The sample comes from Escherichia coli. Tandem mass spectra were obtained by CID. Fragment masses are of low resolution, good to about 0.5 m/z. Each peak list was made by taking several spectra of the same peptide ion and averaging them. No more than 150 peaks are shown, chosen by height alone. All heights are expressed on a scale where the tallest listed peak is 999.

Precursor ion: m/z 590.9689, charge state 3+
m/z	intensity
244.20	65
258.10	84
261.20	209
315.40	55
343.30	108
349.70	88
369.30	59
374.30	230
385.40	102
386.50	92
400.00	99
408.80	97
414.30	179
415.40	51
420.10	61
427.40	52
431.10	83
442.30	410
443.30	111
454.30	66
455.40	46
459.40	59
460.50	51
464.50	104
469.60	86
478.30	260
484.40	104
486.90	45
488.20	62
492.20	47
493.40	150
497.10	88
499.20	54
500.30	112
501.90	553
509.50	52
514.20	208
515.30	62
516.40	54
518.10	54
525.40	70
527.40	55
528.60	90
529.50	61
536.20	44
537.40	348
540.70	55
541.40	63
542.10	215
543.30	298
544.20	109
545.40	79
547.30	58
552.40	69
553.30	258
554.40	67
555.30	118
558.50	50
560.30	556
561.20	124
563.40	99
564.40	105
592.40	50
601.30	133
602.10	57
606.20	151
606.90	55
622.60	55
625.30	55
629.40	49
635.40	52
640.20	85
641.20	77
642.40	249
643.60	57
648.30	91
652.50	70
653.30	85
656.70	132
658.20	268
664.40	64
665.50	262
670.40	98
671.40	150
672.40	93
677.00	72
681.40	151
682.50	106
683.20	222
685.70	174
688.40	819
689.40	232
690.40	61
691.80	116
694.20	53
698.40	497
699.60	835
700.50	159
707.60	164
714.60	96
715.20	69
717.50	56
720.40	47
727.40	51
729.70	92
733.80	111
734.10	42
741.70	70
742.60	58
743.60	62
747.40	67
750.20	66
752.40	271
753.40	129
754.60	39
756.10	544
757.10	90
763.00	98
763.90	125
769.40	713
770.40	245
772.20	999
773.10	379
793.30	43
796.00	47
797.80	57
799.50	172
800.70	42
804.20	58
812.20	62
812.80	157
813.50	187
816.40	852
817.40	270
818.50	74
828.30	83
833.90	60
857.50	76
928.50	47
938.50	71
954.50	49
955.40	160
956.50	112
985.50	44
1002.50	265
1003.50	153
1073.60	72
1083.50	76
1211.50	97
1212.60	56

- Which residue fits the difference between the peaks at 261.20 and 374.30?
  They sit 113.10 apart, and that matches leucine or isoleucine (L/I) (residue mass 113.08).

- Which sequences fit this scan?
  VENVQQAWQQWINK
Conf.: secure
Could also be: none in contention

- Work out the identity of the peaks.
  - y2, 261.20
- y3, 374.30
- y4, 560.30
- y5, 688.40
- y6, 816.40
- y7, 1002.50
- y7 2+, 501.90
- y8, 1073.60
- y8 2+, 537.40
- y9 2+, 601.30
- y10 2+, 665.50
- y12 2+, 772.20
- b4, 442.30
- b6, 698.40
- b7, 769.40
- b7 2+, 385.40
- b8, 955.40
- b8 2+, 478.30
- b9, 1083.50
- b10, 1211.50
- b11 2+, 699.60
- b12 2+, 756.10
- y4-NH3, 543.30
- y5-NH3, 671.40
- b5-NH3, 553.30
- a4, 414.30
- y5-H2O or a6, 670.40
- b4 isotope, 443.30
- y4-NH3 isotope, 544.20
- b5-NH3 isotope, 554.40
- y4 isotope, 561.20
- y5 isotope, 689.40
- b7 isotope, 770.40
- y6 isotope, 817.40
- b8 isotope, 956.50
- y7 isotope, 1003.50
- b10 isotope, 1212.60

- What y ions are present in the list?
  y2, y3, y4, y5, y6, y7, y8, y9, y10 and y12.

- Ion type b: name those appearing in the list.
  b4, b6, b7, b8, b9, b10, b11 and b12.